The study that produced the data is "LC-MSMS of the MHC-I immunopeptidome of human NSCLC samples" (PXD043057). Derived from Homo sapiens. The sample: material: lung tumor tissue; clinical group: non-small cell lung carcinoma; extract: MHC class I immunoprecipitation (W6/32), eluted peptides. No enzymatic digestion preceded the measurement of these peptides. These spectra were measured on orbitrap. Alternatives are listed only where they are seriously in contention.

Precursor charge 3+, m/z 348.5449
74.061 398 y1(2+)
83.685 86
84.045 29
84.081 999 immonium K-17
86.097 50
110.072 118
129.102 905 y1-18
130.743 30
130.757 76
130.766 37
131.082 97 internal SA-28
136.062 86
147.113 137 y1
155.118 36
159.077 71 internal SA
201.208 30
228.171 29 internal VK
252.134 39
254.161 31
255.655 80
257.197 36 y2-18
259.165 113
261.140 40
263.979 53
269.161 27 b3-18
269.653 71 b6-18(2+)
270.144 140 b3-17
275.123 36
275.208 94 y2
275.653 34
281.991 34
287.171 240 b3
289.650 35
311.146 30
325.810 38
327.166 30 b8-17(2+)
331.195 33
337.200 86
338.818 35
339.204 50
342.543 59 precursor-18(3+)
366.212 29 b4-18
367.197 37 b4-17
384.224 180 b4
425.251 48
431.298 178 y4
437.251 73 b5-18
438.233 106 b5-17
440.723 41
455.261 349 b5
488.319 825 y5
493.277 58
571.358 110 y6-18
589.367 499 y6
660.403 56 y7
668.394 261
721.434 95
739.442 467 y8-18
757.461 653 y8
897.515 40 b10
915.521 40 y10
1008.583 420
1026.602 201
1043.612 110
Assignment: KSAPATGGVKK
Assignment confidence: very high
Lower-ranked matches: nothing close
Modified residues: none; Chemical formula: C45H82N14O14; Precursor mass error: -0.6 ppm; Bonds covered: 8 of 10; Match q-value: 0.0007; Neutral mass: 1042.613 Da; Residues the ladder does not order: S2-A3, G8-V9